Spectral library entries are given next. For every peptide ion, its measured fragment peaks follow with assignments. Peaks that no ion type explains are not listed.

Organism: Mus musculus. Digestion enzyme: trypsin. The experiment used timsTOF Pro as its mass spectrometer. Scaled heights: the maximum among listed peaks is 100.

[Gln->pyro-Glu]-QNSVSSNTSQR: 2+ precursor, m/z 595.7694
-----
1) (301.146, 6) "int(NSV)"
2) (303.169, 5) "y2"
3) (381.676, 6) "y7-NH3++"
4) (390.187, 6) "y7++"
5) (390.203, 6) "y3"
6) (491.252, 9) "y4"
7) (605.305, 5) "y5"
8) (692.323, 13) "y6"
9) (779.354, 100) "y7"
-----
Est. probability: 99%

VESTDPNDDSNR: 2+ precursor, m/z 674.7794
-----
1) (316.147, 5) "b3"
2) (399.180, 5) "b4-H2O"
3) (532.216, 10) "b5"
4) (551.720, 12) "y10-H2O++"
5) (560.722, 6) "y10++"
6) (625.245, 7) "y11++"
7) (666.271, 9) "parent-NH3++"
8) (720.287, 15) "y6"
9) (817.338, 100) "y7"
10) (932.368, 17) "y8"
11) (1033.413, 21) "y9"
12) (1120.438, 16) "y10"
-----
Est. probability: 99%